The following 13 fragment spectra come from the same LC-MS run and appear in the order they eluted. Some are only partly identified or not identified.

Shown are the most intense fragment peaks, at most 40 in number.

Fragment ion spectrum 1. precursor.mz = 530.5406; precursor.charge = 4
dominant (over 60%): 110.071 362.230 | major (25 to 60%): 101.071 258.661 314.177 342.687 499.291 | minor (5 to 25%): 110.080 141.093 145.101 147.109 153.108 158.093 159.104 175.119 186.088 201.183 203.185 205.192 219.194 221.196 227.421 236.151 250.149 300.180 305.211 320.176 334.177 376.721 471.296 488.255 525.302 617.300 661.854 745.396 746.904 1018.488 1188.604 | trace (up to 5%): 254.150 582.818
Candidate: [iTRAQ8plex]-GHQGITGDK[iTRAQ8plex]EGQQR
Match confidence: very strong
Peaks accounted for: 175.119: y1; 488.255: y4; 617.300: y5; 525.302: y6++; 582.818: y7++; 661.854: y9++; 746.904: y11++; 362.230: b1; 499.291: b2; 250.149: b2++; 314.177: b3++; 342.687: b4++; 158.093: y1-NH3; 334.177: b4-NH3++; 471.296: a2; 186.088: int(QG); 101.071: immonium Q; 110.071: immonium H; 305.211: tag ion

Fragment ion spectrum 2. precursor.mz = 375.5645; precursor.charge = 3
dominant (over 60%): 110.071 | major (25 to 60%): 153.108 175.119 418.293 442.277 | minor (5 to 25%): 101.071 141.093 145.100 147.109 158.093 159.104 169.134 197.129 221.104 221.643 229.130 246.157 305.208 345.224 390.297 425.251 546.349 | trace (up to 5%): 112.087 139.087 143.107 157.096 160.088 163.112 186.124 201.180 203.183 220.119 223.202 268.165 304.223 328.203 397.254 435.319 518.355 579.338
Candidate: [iTRAQ8plex]-IQHPVAR
Match confidence: very strong
Peaks accounted for: 175.119: y1; 246.157: y2; 345.224: y3; 442.277: y4; 221.643: y4++; 579.338: y5; 418.293: b1; 546.349: b2; 158.093: y1-NH3; 229.130: y2-NH3; 328.203: y3-NH3; 425.251: y4-NH3; 390.297: a1; 518.355: a2; 169.134: int(PV-CO); 197.129: int(PV); 268.165: int(PVA); 101.071: immonium Q; 110.071: immonium H; 112.087: immonium R-NH3

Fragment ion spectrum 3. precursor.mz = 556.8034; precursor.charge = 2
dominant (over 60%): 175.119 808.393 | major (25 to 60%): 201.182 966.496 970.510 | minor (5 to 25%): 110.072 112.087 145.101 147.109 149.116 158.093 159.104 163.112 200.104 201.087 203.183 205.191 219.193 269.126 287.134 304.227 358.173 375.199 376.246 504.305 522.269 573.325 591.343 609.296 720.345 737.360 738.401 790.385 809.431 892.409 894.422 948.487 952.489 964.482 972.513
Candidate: [iTRAQ8plex]-AQSFAER
Match confidence: very strong
Peaks accounted for: 175.119: y1; 375.199: y3; 522.269: y4; 609.296: y5; 737.360: y6; 376.246: b1; 504.305: b2; 591.343: b3; 738.401: b4; 809.431: b5; 158.093: y1-NH3; 287.134: y2-NH3; 358.173: y3-NH3; 720.345: y6-NH3; 573.325: b3-H2O; 112.087: immonium R-NH3

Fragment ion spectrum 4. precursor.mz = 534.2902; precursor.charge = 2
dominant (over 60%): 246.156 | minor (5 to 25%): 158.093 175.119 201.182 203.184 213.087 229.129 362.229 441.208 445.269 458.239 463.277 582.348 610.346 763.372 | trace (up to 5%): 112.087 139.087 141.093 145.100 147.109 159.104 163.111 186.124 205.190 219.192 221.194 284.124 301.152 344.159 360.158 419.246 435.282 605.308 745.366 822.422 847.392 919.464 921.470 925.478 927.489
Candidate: [iTRAQ8plex]-GTFPDAR
Match confidence: very strong
Peaks accounted for: 175.119: y1; 246.156: y2; 458.239: y4; 605.308: y5; 362.229: b1; 463.277: b2; 610.346: b3; 822.422: b5; 158.093: y1-NH3; 229.129: y2-NH3; 344.159: y3-NH3; 441.208: y4-NH3; 445.269: b2-H2O; 435.282: a2; 582.348: a3; 213.087: int(PD); 284.124: int(PDA); 112.087: immonium R-NH3

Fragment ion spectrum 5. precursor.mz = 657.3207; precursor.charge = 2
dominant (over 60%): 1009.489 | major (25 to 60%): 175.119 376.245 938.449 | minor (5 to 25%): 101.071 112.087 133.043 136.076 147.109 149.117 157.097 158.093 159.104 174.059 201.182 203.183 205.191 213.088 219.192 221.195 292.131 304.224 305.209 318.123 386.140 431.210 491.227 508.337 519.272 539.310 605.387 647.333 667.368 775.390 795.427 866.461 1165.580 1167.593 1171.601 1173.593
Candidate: [Acetyl]-METM[Oxidation]ASPGK[iTRAQ8plex]
Match confidence: moderate
Peaks accounted for: 508.337: y2; 605.387: y3; 174.059: b1; 386.140: b3-H2O
Likely co-fragmented peptide: [iTRAQ8plex]-AYQQALC[Carbamidomethyl]R (2+, m/z 657.35): 175.119: y1; 519.272: y4; 539.310: b2; 647.333: y5; 667.368: b3; 775.390: y6; 795.427: b4; 938.449: y7

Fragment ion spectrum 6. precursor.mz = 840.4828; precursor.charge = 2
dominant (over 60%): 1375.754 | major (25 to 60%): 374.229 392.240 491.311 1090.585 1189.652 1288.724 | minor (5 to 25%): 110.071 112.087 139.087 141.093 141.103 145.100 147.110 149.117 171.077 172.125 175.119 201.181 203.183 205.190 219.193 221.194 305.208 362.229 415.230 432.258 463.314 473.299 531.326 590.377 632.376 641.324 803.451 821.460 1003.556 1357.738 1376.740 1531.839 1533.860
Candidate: [iTRAQ8plex]-SVVSGSINTVLGSR
Match confidence: very strong
Peaks accounted for: 175.119: y1; 432.258: y4; 531.326: y5; 632.376: y6; 1003.556: y10; 1090.585: y11; 1189.652: y12; 1288.724: y13; 392.240: b1; 491.311: b2; 590.377: b3; 821.460: b6; 415.230: y4-NH3; 473.299: b2-H2O; 803.451: b6-H2O; 463.314: a2; 112.087: immonium R-NH3

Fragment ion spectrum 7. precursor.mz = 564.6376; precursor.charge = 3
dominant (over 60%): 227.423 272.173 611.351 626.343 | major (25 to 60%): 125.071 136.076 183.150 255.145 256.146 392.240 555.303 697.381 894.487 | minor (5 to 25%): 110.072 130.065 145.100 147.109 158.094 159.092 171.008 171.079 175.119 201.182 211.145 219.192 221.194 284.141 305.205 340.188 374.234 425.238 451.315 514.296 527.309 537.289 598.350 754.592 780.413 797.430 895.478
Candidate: [iTRAQ8plex]-SYAATPWPLEPR
Match confidence: very strong
Peaks accounted for: 175.119: y1; 272.173: y2; 514.296: y4; 611.351: y5; 797.430: y6; 894.487: y7; 392.240: b1; 555.303: b2; 626.343: b3; 697.381: b4; 895.478: b6; 158.094: y1-NH3; 255.145: y2-NH3; 537.289: b2-H2O; 780.413: b5-H2O; 527.309: a2; 598.350: a3; 183.150: int(PL-CO); 211.145: int(PL); 256.146: int(PW-CO); 284.141: int(PW); 340.188: int(PLE); 136.076: immonium Y; 159.092: immonium W

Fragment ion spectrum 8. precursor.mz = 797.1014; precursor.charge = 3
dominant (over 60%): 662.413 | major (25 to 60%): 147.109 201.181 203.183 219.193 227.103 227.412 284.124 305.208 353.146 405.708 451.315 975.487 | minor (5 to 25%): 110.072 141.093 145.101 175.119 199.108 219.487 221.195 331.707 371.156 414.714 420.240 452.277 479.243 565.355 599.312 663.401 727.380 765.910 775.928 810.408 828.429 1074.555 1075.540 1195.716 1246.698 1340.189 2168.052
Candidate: [iTRAQ8plex]-FM[Oxidation]QTFVLAPEGSVPNK[iTRAQ8plex]
Match confidence: very strong
Peaks accounted for: 451.315: y1; 565.355: y2; 662.413: y3; 331.707: y3++; 452.277: b1; 599.312: b2; 727.380: b3; 828.429: b4; 975.487: b5; 1074.555: b6; 810.408: b4-H2O; 284.124: int(PEG); 371.156: int(PEGS)

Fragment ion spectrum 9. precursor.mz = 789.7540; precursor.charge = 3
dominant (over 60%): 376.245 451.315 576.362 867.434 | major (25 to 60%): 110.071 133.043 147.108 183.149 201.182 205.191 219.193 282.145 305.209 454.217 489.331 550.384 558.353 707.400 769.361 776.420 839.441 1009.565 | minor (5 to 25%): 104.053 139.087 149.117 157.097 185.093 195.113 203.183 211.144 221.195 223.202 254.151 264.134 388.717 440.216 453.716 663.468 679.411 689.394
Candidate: [iTRAQ8plex]-ALSMC[Carbamidomethyl]PPSPLGC[Carbamidomethyl]ELVK[iTRAQ8plex]
Match confidence: very strong
Peaks accounted for: 451.315: y1; 550.384: y2; 663.468: y3; 1009.565: y6; 376.245: b1; 489.331: b2; 576.362: b3; 707.400: b4; 867.434: b5; 558.353: b3-H2O; 689.394: b4-H2O; 679.411: a4; 839.441: a5; 157.097: int(PS-CO); 183.149: int(PL-CO); 185.093: int(PS); 195.113: int(PP); 211.144: int(PL); 264.134: int(PPS-H2O); 282.145: int(PPS); 104.053: immonium M; 133.043: immonium C(cam); 305.209: tag ion

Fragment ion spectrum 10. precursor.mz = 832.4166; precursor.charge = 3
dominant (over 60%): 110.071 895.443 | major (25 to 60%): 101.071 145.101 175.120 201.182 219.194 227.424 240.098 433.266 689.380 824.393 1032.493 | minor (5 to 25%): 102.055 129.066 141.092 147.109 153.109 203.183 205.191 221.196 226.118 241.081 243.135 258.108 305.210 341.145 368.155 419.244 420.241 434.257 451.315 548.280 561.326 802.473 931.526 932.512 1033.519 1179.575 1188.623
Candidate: [iTRAQ8plex]-QQQLEQEQFHAFEEMIR
Match confidence: very strong
Peaks accounted for: 175.120: y1; 419.244: y3; 548.280: y4; 824.393: y6; 895.443: y7; 1032.493: y8; 1179.575: y9; 433.266: b1; 561.326: b2; 689.380: b3; 802.473: b4; 931.526: b5; 1188.623: b7; 240.098: int(EQ-H2O); 243.135: int(LE); 258.108: int(EQ); 101.071: immonium Q; 102.055: immonium E; 110.071: immonium H

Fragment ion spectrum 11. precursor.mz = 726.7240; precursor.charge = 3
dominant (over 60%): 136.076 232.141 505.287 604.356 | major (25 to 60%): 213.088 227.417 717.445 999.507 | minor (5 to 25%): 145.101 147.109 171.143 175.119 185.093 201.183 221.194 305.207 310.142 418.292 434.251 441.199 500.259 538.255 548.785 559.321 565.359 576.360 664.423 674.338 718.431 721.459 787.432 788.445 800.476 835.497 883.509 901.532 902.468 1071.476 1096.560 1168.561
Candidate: [iTRAQ8plex]-EAVITTYPPDLDVIDGR
Match confidence: very strong
Peaks accounted for: 175.119: y1; 232.141: y2; 559.321: y5; 674.338: y6; 787.432: y7; 902.468: y8; 999.507: y9; 500.259: y9++; 1096.560: y10; 548.785: y10++; 434.251: b1; 505.287: b2; 604.356: b3; 717.445: b4; 800.476: b5-H2O; 901.532: b6-H2O; 576.360: a3; 185.093: int(PD-CO); 213.088: int(PD); 310.142: int(PPD); 441.199: int(PDLD); 136.076: immonium Y

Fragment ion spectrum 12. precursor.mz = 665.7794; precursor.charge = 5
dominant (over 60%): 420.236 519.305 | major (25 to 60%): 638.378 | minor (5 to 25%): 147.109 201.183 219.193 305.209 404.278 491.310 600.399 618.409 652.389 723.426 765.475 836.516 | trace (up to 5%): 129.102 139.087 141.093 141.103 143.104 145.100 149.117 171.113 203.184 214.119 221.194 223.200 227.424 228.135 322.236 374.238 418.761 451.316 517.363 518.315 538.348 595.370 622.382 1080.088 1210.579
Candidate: [iTRAQ8plex]-VLTFALSEEVRPQDTVSVIGGVAGGSK[iTRAQ8plex]
Match confidence: strong
Peaks accounted for: 451.316: y1; 538.348: y2; 595.370: y3; 652.389: y4; 723.426: y5; 404.278: b1; 517.363: b2; 618.409: b3; 765.475: b4; 836.516: b5; 600.399: b3-H2O; 1080.088: b17-H2O++; 305.209: tag ion

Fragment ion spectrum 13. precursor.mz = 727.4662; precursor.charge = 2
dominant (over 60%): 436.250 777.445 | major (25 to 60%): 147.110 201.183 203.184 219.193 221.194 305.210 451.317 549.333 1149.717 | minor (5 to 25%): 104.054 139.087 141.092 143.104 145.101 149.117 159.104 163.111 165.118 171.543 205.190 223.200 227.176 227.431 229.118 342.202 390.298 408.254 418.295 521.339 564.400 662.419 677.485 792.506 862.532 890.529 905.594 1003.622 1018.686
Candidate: [iTRAQ8plex]-MILDLLK[iTRAQ8plex]
Match confidence: strong
Peaks accounted for: 451.317: y1; 564.400: y2; 677.485: y3; 792.506: y4; 905.594: y5; 1018.686: y6; 436.250: b1; 549.333: b2; 662.419: b3; 777.445: b4; 890.529: b5; 1003.622: b6; 408.254: a1; 521.339: a2; 862.532: a5; 227.176: int(IL); 229.118: int(LD); 342.202: int(ILD); 104.054: immonium M; 305.210: tag ion

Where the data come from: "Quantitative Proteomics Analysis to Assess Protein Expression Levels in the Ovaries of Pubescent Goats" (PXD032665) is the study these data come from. The sample comes from Capra hircus. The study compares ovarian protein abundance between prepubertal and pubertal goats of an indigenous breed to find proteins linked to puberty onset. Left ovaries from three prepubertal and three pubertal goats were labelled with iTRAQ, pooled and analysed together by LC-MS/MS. Recorded for this sample: strain: Anhui white goat; material: ovary; itraq mix: prepubertal and pubertal ovaries. Protease for the digest: trypsin. Spectrometer: Q Exactive HF.